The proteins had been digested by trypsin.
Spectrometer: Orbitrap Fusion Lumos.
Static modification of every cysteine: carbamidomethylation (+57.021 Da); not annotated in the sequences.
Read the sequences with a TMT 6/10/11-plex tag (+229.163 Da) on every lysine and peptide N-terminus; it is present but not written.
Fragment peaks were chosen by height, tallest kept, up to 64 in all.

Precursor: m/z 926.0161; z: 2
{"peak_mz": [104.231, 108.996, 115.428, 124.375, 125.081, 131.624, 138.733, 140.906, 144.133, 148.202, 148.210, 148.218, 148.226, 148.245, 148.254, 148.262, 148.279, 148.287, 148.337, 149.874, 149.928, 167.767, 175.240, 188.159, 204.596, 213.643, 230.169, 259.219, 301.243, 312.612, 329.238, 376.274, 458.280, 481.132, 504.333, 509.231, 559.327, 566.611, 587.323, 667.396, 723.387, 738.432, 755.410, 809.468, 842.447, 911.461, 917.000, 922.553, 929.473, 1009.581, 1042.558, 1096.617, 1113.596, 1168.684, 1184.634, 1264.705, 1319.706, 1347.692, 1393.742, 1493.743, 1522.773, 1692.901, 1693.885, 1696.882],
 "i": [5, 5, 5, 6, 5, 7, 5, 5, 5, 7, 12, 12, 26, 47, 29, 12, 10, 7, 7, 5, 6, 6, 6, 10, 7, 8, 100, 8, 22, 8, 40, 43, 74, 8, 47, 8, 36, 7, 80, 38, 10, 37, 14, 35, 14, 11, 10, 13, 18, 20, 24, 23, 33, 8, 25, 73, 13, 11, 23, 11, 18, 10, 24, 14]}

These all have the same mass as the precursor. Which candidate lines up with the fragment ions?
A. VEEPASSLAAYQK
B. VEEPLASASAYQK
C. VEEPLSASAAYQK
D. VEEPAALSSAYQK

The answer is A. Matched b and y ions per candidate: 20 for A, 13 for B, 15 for C and 15 for D.

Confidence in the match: 99%
Fragment ions: 230.169 [whole tag], 301.243 [a1+], 329.238 [b1+], 376.274 [y1+], 458.280 [b2+], 504.333 [y2+], 559.327 [a3+], 587.323 [b3+], 667.396 [y3+], 738.432 [y4+], 755.410 [b5+], 809.468 [y5+], 842.447 [b6+], 911.461 [b7-H2O+], 922.553 [y6+], 929.473 [b7+], 1009.581 [y7+], 1042.558 [b8+], 1096.617 [y8+], 1113.596 [b9+], 1184.634 [b10+], 1264.705 [y10+], 1319.706 [a11+], 1347.692 [b11+], 1393.742 [y11+]